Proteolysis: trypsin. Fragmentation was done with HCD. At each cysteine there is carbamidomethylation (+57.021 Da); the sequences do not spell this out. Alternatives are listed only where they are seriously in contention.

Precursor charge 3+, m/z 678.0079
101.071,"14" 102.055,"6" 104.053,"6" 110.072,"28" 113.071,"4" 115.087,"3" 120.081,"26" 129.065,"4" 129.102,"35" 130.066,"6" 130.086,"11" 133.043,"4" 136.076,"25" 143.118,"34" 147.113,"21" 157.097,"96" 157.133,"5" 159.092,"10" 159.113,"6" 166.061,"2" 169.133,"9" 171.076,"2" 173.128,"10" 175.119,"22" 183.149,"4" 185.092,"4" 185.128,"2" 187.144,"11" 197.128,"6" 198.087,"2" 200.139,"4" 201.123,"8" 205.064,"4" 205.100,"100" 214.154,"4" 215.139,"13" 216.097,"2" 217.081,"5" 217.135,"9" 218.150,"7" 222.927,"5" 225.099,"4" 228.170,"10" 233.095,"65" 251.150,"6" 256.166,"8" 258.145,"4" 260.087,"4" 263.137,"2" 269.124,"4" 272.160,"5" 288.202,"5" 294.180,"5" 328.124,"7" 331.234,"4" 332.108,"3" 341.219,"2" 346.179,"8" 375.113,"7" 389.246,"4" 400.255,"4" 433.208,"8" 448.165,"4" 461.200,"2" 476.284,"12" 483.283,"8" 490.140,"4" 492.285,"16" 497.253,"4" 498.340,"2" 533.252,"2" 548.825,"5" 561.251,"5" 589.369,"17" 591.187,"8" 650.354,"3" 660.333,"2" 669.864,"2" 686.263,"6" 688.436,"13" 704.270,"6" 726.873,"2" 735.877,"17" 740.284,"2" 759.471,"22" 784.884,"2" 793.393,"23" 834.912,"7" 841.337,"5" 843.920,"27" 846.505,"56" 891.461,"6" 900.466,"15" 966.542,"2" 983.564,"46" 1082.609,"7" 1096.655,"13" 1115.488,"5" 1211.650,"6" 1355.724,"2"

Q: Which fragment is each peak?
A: 175.12: y1 +R, 288.20: y2 +I, 389.25: y3 +T, 476.28: y4 +S, 589.37: y5 +L, 688.44: y6 +V, 759.47: y7 +A, 846.51: y8 +S, 983.56: y9 +H, 492.29: y9²⁺, 1096.66: y10 +I, 548.83: y10²⁺, 1355.72: y13 +GSD, 735.88: y14²⁺ +D, 793.39: y15²⁺ +N(deam), 843.92: y16²⁺ +T, 900.47: y17²⁺ +L, 233.10: b2 +TM, 346.18: b3 +L, 966.54: y9-NH3, 483.28: y9-H2O²⁺, 669.86: y13-NH3²⁺, 726.87: y14-H2O²⁺, 784.88: y15-NH3²⁺, 834.91: y16-H2O²⁺, 891.46: y17-H2O²⁺, 205.10: a2, 173.13: internal-LS-CO, 187.14: internal-LT-CO, 197.13: internal-LT-H2O, 201.12: internal-LS, 215.14: internal-LT, 217.08: internal-TN(deam), 225.10: internal-HS, 251.15: internal-IH, 258.15: internal-SAV, 260.09: internal-DGS, 332.11: internal-TN(deam)D, 375.11: internal-N(deam)DGS, 104.05: imm. M, 110.07: imm. H

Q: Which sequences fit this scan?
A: TMLTN(deam)DGSDIHSAVLSTIR
Match probability: 99%

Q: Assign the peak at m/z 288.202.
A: The ion observed at m/z 288.202 is y2. It represents the last 2 residues (IR), charge 1+.

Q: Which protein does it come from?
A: Phosphorylase b kinase regulatory subunit alpha, liver isoform (PHKA2, P46019), residues 569 to 587.

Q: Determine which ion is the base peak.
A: The m/z 205.100 peak is a2, meaning the first 2 residues (TM), charge 1+, minus CO.